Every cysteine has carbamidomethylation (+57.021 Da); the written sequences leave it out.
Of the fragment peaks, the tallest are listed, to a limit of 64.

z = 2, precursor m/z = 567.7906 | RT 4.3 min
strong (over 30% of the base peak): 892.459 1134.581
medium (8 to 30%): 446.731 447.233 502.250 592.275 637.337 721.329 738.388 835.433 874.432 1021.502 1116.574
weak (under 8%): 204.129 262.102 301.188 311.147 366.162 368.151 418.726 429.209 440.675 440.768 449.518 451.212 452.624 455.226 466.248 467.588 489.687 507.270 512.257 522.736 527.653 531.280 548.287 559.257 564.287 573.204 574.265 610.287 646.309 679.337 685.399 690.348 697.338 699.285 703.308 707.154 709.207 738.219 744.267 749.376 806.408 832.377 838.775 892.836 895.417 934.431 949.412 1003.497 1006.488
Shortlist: {"LEGPTAQHPGK": "99%"}
PTMs: none; Chemical formula: C49H79N15O16; Calculated monoisotopic mass: 1133.5829 Da; Precursor mass error: -14.3 ppm; Cleavages seen: 8 of 10; From protein: Endoplasmic oxidoreductin (PDIGIT_LOCUS4531, A0A9W4UB47); Position in protein: 121-131; Measured neutral mass: 1133.567 Da; Order taken from the database: A6-Q7, G10-K11
Assignments: 204.129 y2, 301.188 y3, 446.731 y9(2+), 502.250 y10-H2O(2+), 637.337 y6, 679.337 b7-H2O, 697.338 b7, 738.388 y7, 835.433 y8, 874.432 y9-H2O, 892.459 y9, 1003.497 y10-H2O, 1021.502 y10, 1134.581 prec

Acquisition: The sample comes from Periconia digitata. The sample: strain: Y3 (CNCM I-4278); material: mycelium. Protein digestion was performed with trypsin. Instrument = timsTOF Pro.